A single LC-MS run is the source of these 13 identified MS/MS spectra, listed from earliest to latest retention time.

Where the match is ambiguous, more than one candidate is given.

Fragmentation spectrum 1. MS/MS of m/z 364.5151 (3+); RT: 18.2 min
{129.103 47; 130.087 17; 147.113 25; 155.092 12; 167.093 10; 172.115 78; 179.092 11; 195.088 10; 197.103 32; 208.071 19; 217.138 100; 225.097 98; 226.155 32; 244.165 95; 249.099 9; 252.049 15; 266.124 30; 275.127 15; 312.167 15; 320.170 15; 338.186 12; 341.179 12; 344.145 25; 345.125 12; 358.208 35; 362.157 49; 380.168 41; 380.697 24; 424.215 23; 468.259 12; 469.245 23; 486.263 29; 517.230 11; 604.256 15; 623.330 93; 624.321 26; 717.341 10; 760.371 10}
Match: MISHHQNPK (good, 90%)
PTMs: none
Molecular formula: C46H74N16O13S
Precursor error: -9.8 ppm
Cleavages seen: 7 of 8
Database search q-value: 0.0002
Observed mass: 1090.523 Da
Peak labels: y1-H2O = 129.103, y1-NH3 = 130.087, y1 = 147.113, int(SH-CO) = 197.103, a2 = 217.138, int(SH) = 225.097, y2-H2O = 226.155, y2 = 244.165, int(HQ) = 266.124, int(HH) = 275.127, y5++ = 312.167, y3-NH3 = 341.179, int(SHH-H2O) = 344.145, y3 = 358.208, int(SHH) = 362.157, int(HQN) = 380.168, y6++ = 380.697, y7++ = 424.215, y4-H2O = 468.259, y4-NH3 = 469.245, y4 = 486.263, int(HHQN) = 517.230, y5 = 623.330, y6 = 760.371

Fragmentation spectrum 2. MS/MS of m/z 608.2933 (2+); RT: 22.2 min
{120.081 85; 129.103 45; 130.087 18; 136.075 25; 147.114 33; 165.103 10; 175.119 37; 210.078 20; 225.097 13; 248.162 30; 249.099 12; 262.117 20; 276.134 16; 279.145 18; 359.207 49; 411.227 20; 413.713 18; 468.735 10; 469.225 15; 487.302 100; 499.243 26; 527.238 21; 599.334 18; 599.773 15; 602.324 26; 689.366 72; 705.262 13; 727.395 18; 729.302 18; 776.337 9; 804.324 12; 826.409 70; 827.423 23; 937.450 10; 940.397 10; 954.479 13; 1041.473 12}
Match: GGFQHSDKPSR (firm, 99%)
PTMs: none
Molecular formula: C51H78N18O17
Precursor error: -5.9 ppm
Cleavages seen: 7 of 10
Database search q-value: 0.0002
Observed mass: 1214.572 Da
Peak labels: imm. F = 120.081, y1 = 175.119, int(HS) = 225.097, b3 = 262.117, int(FQ) = 276.134, y3 = 359.207, y7++ = 413.713, y8-H2O++ = 468.735, y8-NH3++ = 469.225, y4 = 487.302, a5 = 499.243, b5 = 527.238, parent-NH3++ = 599.773, y5 = 602.324, y6 = 689.366, b7 = 729.302, y7 = 826.409, y8-NH3 = 937.450, y8 = 954.479, b10 = 1041.473

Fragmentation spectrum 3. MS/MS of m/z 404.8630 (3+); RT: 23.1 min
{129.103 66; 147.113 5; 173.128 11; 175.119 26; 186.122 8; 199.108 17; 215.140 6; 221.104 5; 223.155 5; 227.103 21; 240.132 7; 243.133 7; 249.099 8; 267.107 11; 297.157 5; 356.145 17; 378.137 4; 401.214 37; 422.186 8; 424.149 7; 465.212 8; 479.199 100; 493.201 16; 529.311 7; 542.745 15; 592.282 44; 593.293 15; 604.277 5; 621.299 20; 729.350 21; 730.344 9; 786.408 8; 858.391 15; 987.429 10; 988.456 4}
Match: KPEEHIGSC(+57.02)R (firm, 99%)
PTMs: carbamidomethylation on C9
Molecular formula: C49H81N17O17S
Precursor error: -3.7 ppm
Cleavages seen: 8 of 9
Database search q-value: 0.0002
Observed mass: 1211.567 Da
Peak labels: y1 = 175.119, int(PE-CO) = 199.108, int(PE) = 227.103, int(EH-H2O) = 249.099, int(EH) = 267.107, int(PEE) = 356.145, y3 = 422.186, y4 = 479.199, int(PEEH) = 493.201, y9++ = 542.745, y5 = 592.282, b5-NH3 = 604.277, b5 = 621.299, y6 = 729.350, y7 = 858.391, y8 = 987.429

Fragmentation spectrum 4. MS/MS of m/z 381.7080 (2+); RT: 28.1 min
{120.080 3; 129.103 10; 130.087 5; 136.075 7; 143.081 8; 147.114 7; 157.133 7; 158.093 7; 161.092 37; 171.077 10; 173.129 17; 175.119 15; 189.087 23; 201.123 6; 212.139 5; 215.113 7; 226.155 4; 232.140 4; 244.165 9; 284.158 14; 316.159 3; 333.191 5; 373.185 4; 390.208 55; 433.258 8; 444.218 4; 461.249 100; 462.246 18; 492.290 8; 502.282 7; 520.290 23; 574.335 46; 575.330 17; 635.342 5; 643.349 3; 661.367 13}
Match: TSLAGTGR (firm, 99%)
PTMs: none
Molecular formula: C30H55N11O12
Precursor error: -2.3 ppm
Cleavages seen: 7 of 7
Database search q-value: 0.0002
Observed mass: 761.401 Da
Peak labels: y1-NH3 = 158.093, a2 = 161.092, b2-H2O = 171.077, int(SL-CO) = 173.129, y1 = 175.119, b2 = 189.087, int(SL) = 201.123, y2-NH3 = 215.113, y2 = 232.140, b3-H2O = 284.158, y3-NH3 = 316.159, y3 = 333.191, y4-NH3 = 373.185, y4 = 390.208, y5-NH3 = 444.218, y5 = 461.249, y6 = 574.335, y7-H2O = 643.349, y7 = 661.367

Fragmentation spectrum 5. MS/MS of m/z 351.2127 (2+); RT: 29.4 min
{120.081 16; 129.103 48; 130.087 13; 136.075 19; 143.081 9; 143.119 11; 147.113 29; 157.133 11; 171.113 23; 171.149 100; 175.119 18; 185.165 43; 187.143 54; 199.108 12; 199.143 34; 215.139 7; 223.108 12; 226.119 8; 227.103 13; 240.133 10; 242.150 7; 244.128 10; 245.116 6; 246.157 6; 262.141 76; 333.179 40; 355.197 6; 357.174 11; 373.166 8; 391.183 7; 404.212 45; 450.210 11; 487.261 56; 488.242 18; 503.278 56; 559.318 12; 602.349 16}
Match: VVVAADK (firm, 99%)
PTMs: none
Molecular formula: C31H56N8O10
Precursor error: -1.6 ppm
Cleavages seen: 6 of 6
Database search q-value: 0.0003
Observed mass: 700.411 Da
Peak labels: y1-H2O = 129.103, y1-NH3 = 130.087, int(AA) = 143.081, int(VA-CO) = 143.119, y1 = 147.113, int(VA) = 171.113, a2 = 171.149, b2 = 199.143, int(VAA) = 242.150, y2-H2O = 244.128, y2-NH3 = 245.116, y2 = 262.141, y3 = 333.179, int(VAAD) = 357.174, y4 = 404.212, y5 = 503.278, y6 = 602.349

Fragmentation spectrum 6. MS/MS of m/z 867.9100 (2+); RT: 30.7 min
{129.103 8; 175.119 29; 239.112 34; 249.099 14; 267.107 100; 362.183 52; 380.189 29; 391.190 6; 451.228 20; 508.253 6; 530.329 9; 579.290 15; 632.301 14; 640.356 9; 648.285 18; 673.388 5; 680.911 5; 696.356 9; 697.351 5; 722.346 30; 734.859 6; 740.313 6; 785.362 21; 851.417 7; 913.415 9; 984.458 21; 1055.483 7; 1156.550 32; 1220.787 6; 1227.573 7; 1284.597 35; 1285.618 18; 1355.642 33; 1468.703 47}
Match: HELAGATAAQHGAESER (firm, 99%)
PTMs: none
Molecular formula: C70H111N25O27
Precursor error: -1.5 ppm
Cleavages seen: 12 of 16
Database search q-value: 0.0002
Observed mass: 1733.805 Da
Peak labels: y1 = 175.119, a2 = 239.112, b2-H2O = 249.099, b2 = 267.107, b3-H2O = 362.183, b3 = 380.189, y3 = 391.190, b4 = 451.228, b5 = 508.253, b6 = 579.290, y6 = 648.285, y15++ = 734.859, y7 = 785.362, y8 = 913.415, y9 = 984.458, y10 = 1055.483, y11 = 1156.550, y12 = 1227.573, y13 = 1284.597, y14 = 1355.642, y15 = 1468.703

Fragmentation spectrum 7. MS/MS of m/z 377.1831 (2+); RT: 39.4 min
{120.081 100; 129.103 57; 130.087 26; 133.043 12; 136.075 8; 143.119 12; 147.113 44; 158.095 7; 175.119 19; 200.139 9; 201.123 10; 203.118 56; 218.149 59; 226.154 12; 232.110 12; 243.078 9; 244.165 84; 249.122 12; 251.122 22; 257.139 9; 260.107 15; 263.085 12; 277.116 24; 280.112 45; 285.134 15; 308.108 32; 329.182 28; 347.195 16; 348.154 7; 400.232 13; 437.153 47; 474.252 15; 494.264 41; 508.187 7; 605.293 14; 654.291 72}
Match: MAGFEAK (good, 90%)
PTMs: none
Molecular formula: C33H52N8O10S
Precursor error: -1.4 ppm
Cleavages seen: 4 of 6
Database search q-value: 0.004
Observed mass: 752.352 Da
Peak labels: imm. F = 120.081, y1-H2O = 129.103, y1-NH3 = 130.087, y1 = 147.113, y2-H2O = 200.139, y2-NH3 = 201.123, y2 = 218.149, a3 = 232.110, b3 = 260.107, y3-H2O = 329.182, y3 = 347.195, y4 = 494.264, y6-NH3 = 605.293

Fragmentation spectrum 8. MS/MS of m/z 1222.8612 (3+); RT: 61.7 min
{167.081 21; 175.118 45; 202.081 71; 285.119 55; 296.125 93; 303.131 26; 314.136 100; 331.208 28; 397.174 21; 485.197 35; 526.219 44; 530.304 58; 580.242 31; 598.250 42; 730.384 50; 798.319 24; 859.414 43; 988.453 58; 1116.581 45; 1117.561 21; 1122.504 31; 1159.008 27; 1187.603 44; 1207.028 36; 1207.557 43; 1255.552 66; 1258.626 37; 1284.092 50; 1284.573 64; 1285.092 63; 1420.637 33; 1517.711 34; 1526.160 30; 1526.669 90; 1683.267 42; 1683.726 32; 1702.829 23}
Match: NSTPSEPDSGQGPPPEEEEGEEEAAKEEAEAQGVR (good, 90%)
PTMs: none
Molecular formula: C148H228N42O67
Precursor error: -2.9 ppm
Cleavages seen: 15 of 34
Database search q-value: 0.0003
Observed mass: 3665.562 Da
Peak labels: y1 = 175.118, b2 = 202.081, b3-H2O = 285.119, int(PSE-H2O) = 296.125, b3 = 303.131, int(PSE) = 314.136, y3 = 331.208, int(PDSGQ) = 485.197, y5 = 530.304, b6-H2O = 598.250, y7 = 730.384, y8 = 859.414, y9 = 988.453, y10 = 1116.581, y11 = 1187.603, y22++ = 1207.028, y23++ = 1255.552, y12 = 1258.626, y24++ = 1284.092, y29++ = 1526.160, y29++ iso1 = 1526.669

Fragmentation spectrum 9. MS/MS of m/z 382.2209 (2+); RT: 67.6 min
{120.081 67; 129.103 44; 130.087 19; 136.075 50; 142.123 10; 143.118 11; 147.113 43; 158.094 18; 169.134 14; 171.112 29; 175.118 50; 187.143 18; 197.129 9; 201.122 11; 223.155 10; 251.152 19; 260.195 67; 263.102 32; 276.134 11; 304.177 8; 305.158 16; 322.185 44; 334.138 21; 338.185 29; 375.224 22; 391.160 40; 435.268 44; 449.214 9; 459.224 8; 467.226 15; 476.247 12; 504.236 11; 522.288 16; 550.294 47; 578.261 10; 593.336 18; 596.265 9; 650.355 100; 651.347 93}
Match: IGAFDLK (firm, 99%)
PTMs: none
Molecular formula: C36H58N8O10
Precursor error: -0.4 ppm
Cleavages seen: 6 of 6
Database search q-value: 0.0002
Observed mass: 762.427 Da
Peak labels: imm. F = 120.081, y1-H2O = 129.103, y1-NH3 = 130.087, a2 = 143.118, y1 = 147.113, b2 = 171.112, y2 = 260.195, int(GAF) = 276.134, int(AFD) = 334.138, y3 = 375.224, int(GAFD) = 391.160, a5 = 476.247, b5 = 504.236, y4 = 522.288, y5 = 593.336, y6 = 650.355

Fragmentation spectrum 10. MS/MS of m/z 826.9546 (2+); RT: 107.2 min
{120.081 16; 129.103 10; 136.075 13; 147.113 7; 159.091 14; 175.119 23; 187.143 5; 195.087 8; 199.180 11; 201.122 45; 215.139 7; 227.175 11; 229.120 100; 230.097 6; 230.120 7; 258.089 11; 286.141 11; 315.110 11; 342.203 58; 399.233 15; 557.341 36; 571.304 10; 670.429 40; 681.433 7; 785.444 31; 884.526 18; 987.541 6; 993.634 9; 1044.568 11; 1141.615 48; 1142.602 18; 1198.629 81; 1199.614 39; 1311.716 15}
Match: DLLLGPC(+57.02)VDLPLTAR (firm, 99%)
PTMs: carbamidomethylation on C7
Molecular formula: C73H125N19O22S
Precursor error: -1.3 ppm
Cleavages seen: 10 of 14
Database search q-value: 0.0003
Observed mass: 1651.895 Da
Peak labels: y1 = 175.119, int(LT-CO) = 187.143, int(LL-CO) = 199.180, a2 = 201.122, int(LT) = 215.139, int(LL) = 227.175, b2 = 229.120, b3 = 342.203, y5 = 557.341, y10++ = 571.304, y6 = 670.429, y7 = 785.444, y8 = 884.526, y9 = 1044.568, y10 = 1141.615, y11 = 1198.629, y12 = 1311.716

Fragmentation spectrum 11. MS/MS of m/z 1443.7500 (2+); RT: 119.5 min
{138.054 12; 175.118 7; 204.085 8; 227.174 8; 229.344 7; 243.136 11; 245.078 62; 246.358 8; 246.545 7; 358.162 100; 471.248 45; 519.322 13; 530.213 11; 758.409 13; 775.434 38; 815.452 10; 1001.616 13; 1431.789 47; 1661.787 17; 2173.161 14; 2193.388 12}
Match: DELILEGNETELVSNSAALIQQATTVK (good, 90%)
PTMs: none
Molecular formula: C123H208N32O47
Precursor error: -0.5 ppm
Cleavages seen: 7 of 26
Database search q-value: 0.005
Observed mass: 2885.485 Da
Peak labels: int(LI) = 227.174, int(EL) = 243.136, b2 = 245.078, b3 = 358.162, b4 = 471.248, y5 = 519.322, y7-NH3 = 758.409, y7 = 775.434, y9 = 1001.616, y14 = 1431.789

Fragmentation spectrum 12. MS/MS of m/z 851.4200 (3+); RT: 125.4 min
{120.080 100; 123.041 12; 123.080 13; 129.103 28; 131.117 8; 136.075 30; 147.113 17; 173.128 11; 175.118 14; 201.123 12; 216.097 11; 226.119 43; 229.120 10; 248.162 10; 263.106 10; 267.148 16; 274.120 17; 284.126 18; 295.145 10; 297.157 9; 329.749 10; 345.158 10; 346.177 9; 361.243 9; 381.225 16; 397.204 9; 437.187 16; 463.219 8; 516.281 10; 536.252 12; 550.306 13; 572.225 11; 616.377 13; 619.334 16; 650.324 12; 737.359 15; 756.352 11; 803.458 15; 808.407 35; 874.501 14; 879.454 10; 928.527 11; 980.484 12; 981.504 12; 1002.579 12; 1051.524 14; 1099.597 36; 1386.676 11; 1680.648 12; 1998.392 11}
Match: FFQSFPDALIDGDPQAALEELTK (good, 90%)
PTMs: none
Molecular formula: C117H174N26O38
Precursor error: -3.9 ppm
Cleavages seen: 9 of 22
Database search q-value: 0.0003
Observed mass: 2551.238 Da
Peak labels: imm. F = 120.080, y1-H2O = 129.103, y1 = 147.113, y2 = 248.162, a2 = 267.148, int(PDA) = 284.126, b2 = 295.145, int(PQA) = 297.157, y3 = 361.243, y10++ = 550.306, y5 = 619.334, y7 = 803.458, y8 = 874.501, y10 = 1099.597, y13 = 1386.676

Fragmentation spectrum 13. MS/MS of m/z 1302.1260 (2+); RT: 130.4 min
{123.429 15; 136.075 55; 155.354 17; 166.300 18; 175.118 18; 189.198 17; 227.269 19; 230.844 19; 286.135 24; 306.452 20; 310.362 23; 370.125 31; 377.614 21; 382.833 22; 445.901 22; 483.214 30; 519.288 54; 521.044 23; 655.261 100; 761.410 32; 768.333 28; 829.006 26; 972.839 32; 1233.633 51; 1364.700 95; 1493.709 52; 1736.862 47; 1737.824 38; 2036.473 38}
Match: (-17.03)-QEELGDLVDKEMAATSAAIEAATTR (good, 90%)
PTMs: cyclisation to pyroglutamate on the N-terminus
Molecular formula: C108H179N29O43S
Precursor error: -2.2 ppm
Cleavages seen: 11 of 24
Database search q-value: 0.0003
Observed mass: 2602.237 Da
Peak labels: y1 = 175.118, b3 = 370.125, b4 = 483.214, y5 = 519.288, b6 = 655.261, y7 = 761.410, b7 = 768.333, y13 = 1233.633, y14 = 1364.700, y15 = 1493.709, y17 = 1736.862

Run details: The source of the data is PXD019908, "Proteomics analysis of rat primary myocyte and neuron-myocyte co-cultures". Sample from Rattus norvegicus. Experimental condition: material: neonatal cardiomyocyte and sympathetic neuron co-culture cells; treatment: co-culture with sympathetic stellate neurons. The protein sample was treated with trypsin for digestion. MS used: Q Exactive.